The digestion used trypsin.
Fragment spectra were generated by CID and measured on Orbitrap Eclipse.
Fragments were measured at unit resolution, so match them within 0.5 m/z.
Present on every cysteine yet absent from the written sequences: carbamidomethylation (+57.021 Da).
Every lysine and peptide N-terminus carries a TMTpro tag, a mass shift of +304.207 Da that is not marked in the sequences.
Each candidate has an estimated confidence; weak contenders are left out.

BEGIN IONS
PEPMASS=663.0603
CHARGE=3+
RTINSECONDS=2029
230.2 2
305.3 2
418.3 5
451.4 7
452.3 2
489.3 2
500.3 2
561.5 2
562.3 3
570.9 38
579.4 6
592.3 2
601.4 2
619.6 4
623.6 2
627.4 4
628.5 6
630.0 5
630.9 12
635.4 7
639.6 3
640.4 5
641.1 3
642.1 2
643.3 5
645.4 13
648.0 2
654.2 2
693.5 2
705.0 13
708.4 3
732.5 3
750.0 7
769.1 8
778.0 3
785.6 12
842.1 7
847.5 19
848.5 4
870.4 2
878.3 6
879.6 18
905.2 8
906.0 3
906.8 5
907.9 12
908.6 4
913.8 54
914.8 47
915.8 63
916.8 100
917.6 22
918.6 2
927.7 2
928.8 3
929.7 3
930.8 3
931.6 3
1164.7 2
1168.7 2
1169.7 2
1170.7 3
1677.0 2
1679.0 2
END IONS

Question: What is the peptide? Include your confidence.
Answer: LANEDKEQK (99%)

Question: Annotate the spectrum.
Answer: y4++ (570.9), b5 (847.5), b7++ (705.0), y8++ (785.6), b8++ (769.1), y7++ (750.0), y1 (451.4), y2 (579.4), y5++ (628.5), b6++ (640.4), b1 (418.3), b5 13C (848.5), y3 (708.4), b4 (732.5), b2 (489.3), y1 13C (452.3)

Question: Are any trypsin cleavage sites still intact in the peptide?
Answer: After K6; 1 in total.

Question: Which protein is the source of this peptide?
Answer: Rootletin (CROCC, Q5TZA2), residues 1238 to 1246.